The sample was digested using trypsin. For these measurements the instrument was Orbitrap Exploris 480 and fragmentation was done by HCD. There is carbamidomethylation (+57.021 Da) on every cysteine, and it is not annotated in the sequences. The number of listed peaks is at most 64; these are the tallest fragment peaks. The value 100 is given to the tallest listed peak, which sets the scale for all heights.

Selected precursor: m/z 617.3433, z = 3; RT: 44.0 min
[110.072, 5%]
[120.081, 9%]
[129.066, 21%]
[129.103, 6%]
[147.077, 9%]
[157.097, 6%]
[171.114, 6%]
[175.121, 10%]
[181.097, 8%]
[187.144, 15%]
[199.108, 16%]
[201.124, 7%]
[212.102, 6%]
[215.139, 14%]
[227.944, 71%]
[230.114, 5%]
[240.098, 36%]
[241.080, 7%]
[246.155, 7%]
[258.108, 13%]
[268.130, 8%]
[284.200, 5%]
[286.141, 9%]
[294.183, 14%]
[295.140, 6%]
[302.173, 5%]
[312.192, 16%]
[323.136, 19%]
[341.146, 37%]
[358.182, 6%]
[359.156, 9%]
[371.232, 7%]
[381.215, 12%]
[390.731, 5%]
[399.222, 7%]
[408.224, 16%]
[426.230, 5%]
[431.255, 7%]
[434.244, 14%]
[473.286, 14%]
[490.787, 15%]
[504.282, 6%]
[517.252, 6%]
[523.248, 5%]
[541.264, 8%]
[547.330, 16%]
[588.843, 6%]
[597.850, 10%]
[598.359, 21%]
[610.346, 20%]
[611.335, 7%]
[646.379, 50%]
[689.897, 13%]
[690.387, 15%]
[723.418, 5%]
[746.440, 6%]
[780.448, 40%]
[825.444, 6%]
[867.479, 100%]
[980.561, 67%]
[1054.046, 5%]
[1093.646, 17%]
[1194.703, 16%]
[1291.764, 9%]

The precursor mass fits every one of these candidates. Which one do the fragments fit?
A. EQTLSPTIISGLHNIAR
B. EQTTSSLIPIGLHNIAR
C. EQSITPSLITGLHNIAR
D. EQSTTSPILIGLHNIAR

A. A count of matched b and y ions gives 21 for A, 10 for B, 12 for C and 8 for D.

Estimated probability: 99%
Fragment matches:
867.479	y8
980.561	y9
646.379	y12²⁺
780.448	y7
341.146	b3-H2O
240.098	b2-H2O
610.346	y5
1093.646	y10
312.192	internal PTI
1194.703	y11
199.108	internal PT
547.330	y10²⁺
187.144	internal TL-CO
490.787	y9²⁺
294.183	internal PTI-H2O
473.286	y4
434.244	y8²⁺
215.139	internal TL
689.897	y13²⁺
258.108	b2
597.850	y11²⁺
175.121	y1
286.141	internal SPT
359.156	b3
1291.764	y12
541.264	b5-H2O
181.097	internal PT-H2O
268.130	internal SPT-H2O
611.335	p-H2O³⁺
201.124	internal LS
371.232	internal IISG
246.155	y2
241.080	b2-NH3
399.222	internal TLSP
588.843	y11-H2O²⁺
171.114	internal GL
746.440	y14²⁺
723.418	y6
302.173	internal TLS
110.072	H immonium
230.114	a2
390.731	y7²⁺